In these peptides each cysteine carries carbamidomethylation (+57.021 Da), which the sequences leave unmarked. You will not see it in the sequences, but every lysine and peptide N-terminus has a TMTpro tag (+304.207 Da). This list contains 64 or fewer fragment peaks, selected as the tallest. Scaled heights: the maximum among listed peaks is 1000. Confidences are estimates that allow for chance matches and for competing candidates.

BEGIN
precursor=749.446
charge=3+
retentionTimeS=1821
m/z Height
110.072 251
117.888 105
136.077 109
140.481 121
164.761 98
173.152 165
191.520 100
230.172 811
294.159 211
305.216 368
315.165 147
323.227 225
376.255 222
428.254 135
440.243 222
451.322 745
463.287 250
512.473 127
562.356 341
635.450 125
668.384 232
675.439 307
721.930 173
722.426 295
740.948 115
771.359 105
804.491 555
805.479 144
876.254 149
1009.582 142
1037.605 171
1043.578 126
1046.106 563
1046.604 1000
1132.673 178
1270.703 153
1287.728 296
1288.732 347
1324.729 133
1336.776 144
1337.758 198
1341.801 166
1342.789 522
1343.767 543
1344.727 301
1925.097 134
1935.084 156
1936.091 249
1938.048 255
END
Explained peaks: 305.216 tag ion, 376.255 b(1), 451.322 y(1), 463.287 b(2), 562.356 b(3), 635.450 y(3), 675.439 b(4), 721.930 y(12)^2, 722.426 y(12)^2 M+1, 804.491 b(5), 1132.673 y(9)
Best match: ASVLEPGRPASAGNALK [99%]
Mods: only the fixed ones; Elemental formula: C86[13C]14H170N24[15N]4O29; Matched intensity: 28%; Cleavages seen: 8 of 16; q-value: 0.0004; Source protein: Reticulon-4 receptor (Rtn4r, Q99PI8); Residues: 344-360; Order not fixed by the main ion series: P6-R8, P9-N14, A15-L16

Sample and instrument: The sample material stems from Mus musculus. The sample: material: medial prefrontal cortex. The digest was prepared with trypsin. Spectra were acquired on Orbitrap Fusion Lumos.